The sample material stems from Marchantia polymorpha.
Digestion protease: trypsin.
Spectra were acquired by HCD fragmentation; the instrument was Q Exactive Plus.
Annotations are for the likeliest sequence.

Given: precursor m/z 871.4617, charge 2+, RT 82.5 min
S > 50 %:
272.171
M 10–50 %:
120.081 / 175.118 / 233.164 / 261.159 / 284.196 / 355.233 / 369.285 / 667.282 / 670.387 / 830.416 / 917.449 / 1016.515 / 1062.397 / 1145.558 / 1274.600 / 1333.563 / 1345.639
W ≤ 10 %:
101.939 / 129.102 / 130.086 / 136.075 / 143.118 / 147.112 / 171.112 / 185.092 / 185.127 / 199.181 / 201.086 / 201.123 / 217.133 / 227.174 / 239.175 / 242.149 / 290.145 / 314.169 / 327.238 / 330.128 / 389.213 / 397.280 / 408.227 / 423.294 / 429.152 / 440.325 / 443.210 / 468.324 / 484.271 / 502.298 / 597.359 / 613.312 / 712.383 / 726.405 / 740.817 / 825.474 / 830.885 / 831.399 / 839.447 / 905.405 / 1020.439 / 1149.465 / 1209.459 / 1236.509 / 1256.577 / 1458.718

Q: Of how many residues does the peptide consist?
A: Number of residues: 16.

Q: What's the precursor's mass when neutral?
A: Neutral mass: 1740.909 Da; formula: (m/z − 1.00728) × 2.

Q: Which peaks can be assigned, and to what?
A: 143.118 a2 | 171.112 b2 | 175.118 y1 | 185.127 int. IA | 199.181 int. LI-CO | 201.086 int. AE | 227.174 int. LI | 284.196 b3 | 290.145 y2 | 314.169 int. IAE | 330.128 int. AEE | 355.233 int. GLIA | 369.285 a4 | 389.213 y3 | 397.280 b4 | 443.210 int. IAEE | 502.298 y4 | 597.359 b6 | 670.387 y6 | 726.405 b7 | 825.474 b8 | 830.416 y7 | 917.449 y8 | 1016.515 y9 | 1145.558 y10 | 1274.600 y11 | 1345.639 y12 | 1458.718 y13

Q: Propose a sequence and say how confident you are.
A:
#1 LGLIAEEVSC(cam)PAIVDR, probability 0.99

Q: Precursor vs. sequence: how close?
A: Expected m/z 871.4613; deviation +0.5 ppm.

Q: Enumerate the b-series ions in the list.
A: b2, b3, b4, b6, b7 and b8.

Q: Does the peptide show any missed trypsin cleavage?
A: Zero missed sites.

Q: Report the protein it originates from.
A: glucan endo-1,3-beta-D-glucosidase (AXG93_3856s1210, A0A176VXJ8), residues 339 to 354 (not unique: other genes encoding it, 1).